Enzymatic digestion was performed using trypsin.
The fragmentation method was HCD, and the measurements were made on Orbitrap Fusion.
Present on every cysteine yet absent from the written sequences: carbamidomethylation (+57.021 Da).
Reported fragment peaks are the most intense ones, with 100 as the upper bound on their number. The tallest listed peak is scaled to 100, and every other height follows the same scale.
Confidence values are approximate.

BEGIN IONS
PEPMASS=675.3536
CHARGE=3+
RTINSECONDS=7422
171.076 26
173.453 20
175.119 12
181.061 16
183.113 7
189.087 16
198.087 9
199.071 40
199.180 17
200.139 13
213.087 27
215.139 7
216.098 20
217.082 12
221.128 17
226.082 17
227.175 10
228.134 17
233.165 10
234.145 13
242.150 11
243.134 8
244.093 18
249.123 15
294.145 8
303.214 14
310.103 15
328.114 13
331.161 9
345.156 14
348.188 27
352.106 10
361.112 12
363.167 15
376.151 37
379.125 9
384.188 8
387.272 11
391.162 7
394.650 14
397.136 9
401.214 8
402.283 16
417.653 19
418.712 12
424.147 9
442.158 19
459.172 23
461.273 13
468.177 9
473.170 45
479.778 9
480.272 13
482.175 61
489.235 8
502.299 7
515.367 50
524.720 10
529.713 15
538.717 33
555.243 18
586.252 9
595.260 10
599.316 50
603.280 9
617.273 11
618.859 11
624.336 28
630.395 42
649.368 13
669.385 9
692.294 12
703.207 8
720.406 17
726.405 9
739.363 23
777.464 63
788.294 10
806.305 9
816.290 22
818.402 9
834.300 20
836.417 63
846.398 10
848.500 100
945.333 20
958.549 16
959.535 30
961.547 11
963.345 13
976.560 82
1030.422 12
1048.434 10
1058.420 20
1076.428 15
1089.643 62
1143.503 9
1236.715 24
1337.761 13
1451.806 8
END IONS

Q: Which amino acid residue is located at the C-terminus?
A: Residue: lysine (K).

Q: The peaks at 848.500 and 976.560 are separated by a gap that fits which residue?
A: The gap equals 128.060 and corresponds to glutamine (Q), which has a residue mass of 128.059.

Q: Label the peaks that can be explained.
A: 303.214 = y2 +RK | 402.283 = y3 +V | 515.367 = y4 +I | 630.395 = y5 +D | 777.464 = y6 +F | 848.500 = y7 +A | 976.560 = y8 +Q | 1089.643 = y9 +L | 1236.715 = y10 +F | 618.859 = y10^2 | 1337.761 = y11 +T | 669.385 = y11^2 | 1451.806 = y12 +N | 726.405 = y12^2 | 217.082 = b2 +ES | 958.549 = y8-18 | 959.535 = y8-17 | 479.778 = y8-18^2 | 480.272 = y8-17^2 | 199.071 = b2-18 | 328.114 = b3-18 | 442.158 = b4-18 | 555.243 = b5-18 | 189.087 = a2 | 345.156 = internal-NTF-18 | 363.167 = internal-NTF

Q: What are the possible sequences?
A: ESENLNTFLQAFDIVRK, probability 99%

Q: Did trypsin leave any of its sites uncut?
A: Number missed: 1, directly after R16.